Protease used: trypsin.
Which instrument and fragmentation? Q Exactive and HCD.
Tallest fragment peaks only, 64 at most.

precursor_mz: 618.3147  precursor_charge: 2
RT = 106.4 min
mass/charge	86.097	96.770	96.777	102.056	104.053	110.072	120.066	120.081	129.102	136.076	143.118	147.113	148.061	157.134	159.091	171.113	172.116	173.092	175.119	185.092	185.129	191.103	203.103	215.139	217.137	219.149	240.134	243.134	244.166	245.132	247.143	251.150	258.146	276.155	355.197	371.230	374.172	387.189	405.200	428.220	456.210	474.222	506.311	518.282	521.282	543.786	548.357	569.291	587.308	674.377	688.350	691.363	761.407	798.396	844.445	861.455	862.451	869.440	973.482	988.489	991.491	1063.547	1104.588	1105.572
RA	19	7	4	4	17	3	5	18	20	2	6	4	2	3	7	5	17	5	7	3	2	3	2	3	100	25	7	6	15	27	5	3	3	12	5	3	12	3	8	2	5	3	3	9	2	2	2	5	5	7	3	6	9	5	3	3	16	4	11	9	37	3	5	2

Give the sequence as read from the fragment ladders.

The precursor, m/z 618.3147 with charge state 2+, has neutral mass 1234.615 Da.

y series, C-terminal residue first, counted from water plus a proton (19.018):
y1 148.061: +129.043 = E
y2 276.155: +128.094 = K
y3 405.200: +129.045 = E
y4 518.282: +113.082 = L/I
y? 674.377: +156.095 = a gap that fits R, or G + V (order open)
y? 761.407: +87.030 = S
y? 862.451: +101.044 = T
y? 991.491: +129.040 = E
y? 1104.588: +113.097 = L/I
Last y ion to whole peptide (MH+): 131.03 = M

With a proton (1.007) as the starting point, the b ladder from the N-terminus reads:
b2 245.132: +244.125 = a gap that fits F + P, or L/I + M (order open)
b3 374.172: +129.040 = E

Putting the steps together: MLETS[gap 156.095]LEKE. This is not a full sequence. Read L as L or I.

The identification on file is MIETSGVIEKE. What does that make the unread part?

Gap 156.095 -> GV (156.090)
Peptide mass: 1234.612 Da (calculated).

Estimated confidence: 99%
Peak labels: immonium L/I at 86.097 | immonium E at 102.056 | immonium M at 104.053 | y1 at 148.061 | internal IE-CO at 215.139 | a2 at 217.137 | internal IE at 243.134 | b2 at 245.132 | y2-H2O at 258.146 | y2 at 276.155 | internal IEK at 371.230 | b3 at 374.172 | y3-H2O at 387.189 | y3 at 405.200 | y4 at 518.282 | y10-H2O++ at 543.786 | y6 at 674.377 | y7 at 761.407 | y8-H2O at 844.445 | y8 at 862.451 | y9-H2O at 973.482 | y9 at 991.491 | y10 at 1104.588